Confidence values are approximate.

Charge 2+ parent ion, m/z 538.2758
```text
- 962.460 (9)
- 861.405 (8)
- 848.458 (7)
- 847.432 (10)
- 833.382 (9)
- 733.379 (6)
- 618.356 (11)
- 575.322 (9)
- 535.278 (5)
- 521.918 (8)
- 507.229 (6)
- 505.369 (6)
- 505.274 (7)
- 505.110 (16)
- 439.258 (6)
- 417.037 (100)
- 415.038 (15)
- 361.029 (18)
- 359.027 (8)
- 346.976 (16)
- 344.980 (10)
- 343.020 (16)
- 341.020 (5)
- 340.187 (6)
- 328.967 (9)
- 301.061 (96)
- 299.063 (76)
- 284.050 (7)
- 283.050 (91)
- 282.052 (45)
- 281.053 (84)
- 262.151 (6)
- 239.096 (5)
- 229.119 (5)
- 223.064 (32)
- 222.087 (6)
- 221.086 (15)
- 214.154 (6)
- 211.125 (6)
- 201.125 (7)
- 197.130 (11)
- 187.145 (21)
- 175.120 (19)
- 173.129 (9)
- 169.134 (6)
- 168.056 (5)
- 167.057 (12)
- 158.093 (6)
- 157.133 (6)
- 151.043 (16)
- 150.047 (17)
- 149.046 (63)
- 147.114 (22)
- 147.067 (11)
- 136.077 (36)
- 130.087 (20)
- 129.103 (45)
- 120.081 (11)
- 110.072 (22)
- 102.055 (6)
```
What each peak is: y1 +R at 175.120; y5 at 505.274; y6 +L at 618.356; y7 +D at 733.379; y8 +N at 847.432; y9 +D at 962.460; b2 +ID at 229.119; y1-17 at 158.093; a2 at 201.125
Assignment: IDNDLSVSGR (high, 90%)
PTMs: none | Monoisotopic mass: 1074.5306 Da | Error: +6.0 ppm | Bonds covered: 6 of 9 | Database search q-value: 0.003 | Source protein: Mitochondrial import receptor subunit TOM40 (TOM40, P23644) | Precursor neutral mass: 1074.537 Da | Residues whose order the peaks leave open: S6-G9

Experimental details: Biological source: Saccharomyces cerevisiae. Sample details: material: mitochondria; genotype: fmp40 deletion; method: Orbitrap Exploris 480, DDA positive mode. Digestion of the proteins employed trypsin. Acquired with HCD fragmentation.